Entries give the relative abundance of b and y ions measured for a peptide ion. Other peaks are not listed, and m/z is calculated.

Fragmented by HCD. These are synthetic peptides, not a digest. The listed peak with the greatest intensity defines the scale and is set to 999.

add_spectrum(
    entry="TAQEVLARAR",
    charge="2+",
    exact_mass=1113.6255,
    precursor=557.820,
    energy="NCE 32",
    peaks=[(173.092, 410, "b2"), (175.119, 809, "y1"), (246.156, 230, "y2"), (293.693, 80, "y5++"), (301.151, 280, "b3"), (343.227, 440, "y6++"), (402.257, 80, "y3"), (407.748, 90, "y7++"), (430.193, 390, "b4"), (471.778, 999, "y8++"), (473.294, 190, "y4"), (507.296, 470, "y9++"), (529.262, 140, "b5"), (586.378, 400, "y5"), (685.447, 350, "y6"), (814.489, 420, "y7"), (869.484, 210, "b8"), (940.521, 230, "b9"), (942.548, 170, "y8")]
)

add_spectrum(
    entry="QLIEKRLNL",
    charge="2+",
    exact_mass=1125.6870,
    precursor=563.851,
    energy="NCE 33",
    peaks=[(132.102, 170, "y1"), (242.150, 270, "b2"), (386.737, 130, "y6++"), (443.279, 140, "y7++"), (498.303, 340, "b8++"), (499.821, 130, "y8++"), (515.330, 160, "y4"), (643.425, 629, "y5"), (772.468, 939, "y6"), (885.552, 999, "y7"), (998.636, 140, "y8")]
)

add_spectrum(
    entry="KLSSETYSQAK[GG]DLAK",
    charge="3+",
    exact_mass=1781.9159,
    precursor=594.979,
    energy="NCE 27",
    peaks=[(147.113, 210, "y1"), (218.150, 140, "y2"), (242.186, 70, "b2"), (331.234, 150, "y3"), (344.703, 70, "y5++"), (380.222, 140, "y6++"), (444.251, 70, "y7++"), (446.261, 220, "y4"), (448.722, 90, "b8++"), (487.767, 320, "y8++"), (545.293, 140, "b5"), (569.299, 70, "y9++"), (646.341, 629, "b6"), (688.399, 629, "y5"), (726.852, 60, "b12++"), (727.860, 60, "y12++"), (759.436, 999, "y6"), (771.376, 230, "y13++"), (809.404, 549, "b7"), (818.912, 90, "b14++"), (827.918, 200, "y14++"), (887.495, 320, "y7"), (896.436, 270, "b8"), (974.527, 549, "y8"), (1024.495, 150, "b9"), (1095.532, 90, "b10"), (1137.590, 110, "y9")]
)

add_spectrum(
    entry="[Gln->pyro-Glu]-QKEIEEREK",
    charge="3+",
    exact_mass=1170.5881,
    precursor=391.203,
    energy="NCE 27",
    peaks=[(147.113, 280, "y1"), (216.632, 180, "y3++"), (240.134, 859, "b2"), (276.155, 40, "y2"), (281.153, 939, "y4++"), (306.155, 20, "b5++"), (345.674, 470, "y5++"), (369.177, 789, "b3"), (402.217, 789, "y6++"), (432.257, 180, "y3"), (448.727, 260, "b7++"), (466.738, 999, "y7++"), (482.261, 430, "b4"), (513.249, 340, "b8++"), (530.785, 10, "y8++"), (561.299, 450, "y4"), (611.304, 120, "b5"), (690.342, 529, "y5"), (740.346, 30, "b6"), (803.426, 50, "y6")]
)